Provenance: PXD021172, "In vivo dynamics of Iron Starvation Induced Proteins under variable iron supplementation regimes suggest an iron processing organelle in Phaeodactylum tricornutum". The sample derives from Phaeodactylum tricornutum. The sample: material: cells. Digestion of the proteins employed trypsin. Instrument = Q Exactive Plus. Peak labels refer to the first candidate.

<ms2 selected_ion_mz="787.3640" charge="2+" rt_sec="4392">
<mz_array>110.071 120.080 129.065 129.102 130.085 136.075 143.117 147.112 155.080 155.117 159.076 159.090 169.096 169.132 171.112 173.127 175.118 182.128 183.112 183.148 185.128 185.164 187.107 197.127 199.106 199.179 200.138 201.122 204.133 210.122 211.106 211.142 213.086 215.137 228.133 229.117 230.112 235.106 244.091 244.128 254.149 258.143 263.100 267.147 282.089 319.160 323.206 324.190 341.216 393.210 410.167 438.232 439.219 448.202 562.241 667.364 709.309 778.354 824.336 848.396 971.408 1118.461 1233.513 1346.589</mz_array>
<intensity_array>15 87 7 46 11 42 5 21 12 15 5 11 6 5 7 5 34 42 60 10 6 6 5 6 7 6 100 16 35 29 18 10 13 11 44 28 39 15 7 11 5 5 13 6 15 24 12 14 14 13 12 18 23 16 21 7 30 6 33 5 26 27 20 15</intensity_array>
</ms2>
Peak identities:
  200.138 a2
  120.080 immonium F
  129.102 y1-H2O
  228.133 b2
  204.133 y2
  824.336 y7
  709.309 y6
  210.122 b2-H2O
  229.117 LD internal
  1118.461 y9
  971.408 y8
  319.160 y3
  439.219 b4-NH3
  562.241 y5
  147.112 y1
  1233.513 y10
  211.106 b2-NH3
  438.232 b4-H2O
  201.122 LD-CO internal
  448.202 y4
  1346.589 y11
  235.106 DF-CO internal
  324.190 b3-NH3
  341.216 b3
  263.100 DF internal
  323.206 b3-H2O
  410.167 DFF internal
  130.085 y1-NH3
  244.091 NE internal
  778.354 precursor-H2O++
  187.107 y2-NH3
Candidates, best first: {"QVLDFFDFNEDGK": "very high"}
Precursor mass error: +2.4 ppm | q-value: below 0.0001 | Protein: EF-hand domain-containing protein (PHATRDRAFT_46364, B7G0Z2) | Position in protein: 147-159 | Taxon: Phaeodactylum tricornutum | Neutral mass: 1572.713 Da | Stretches of unproven order: Q1-V2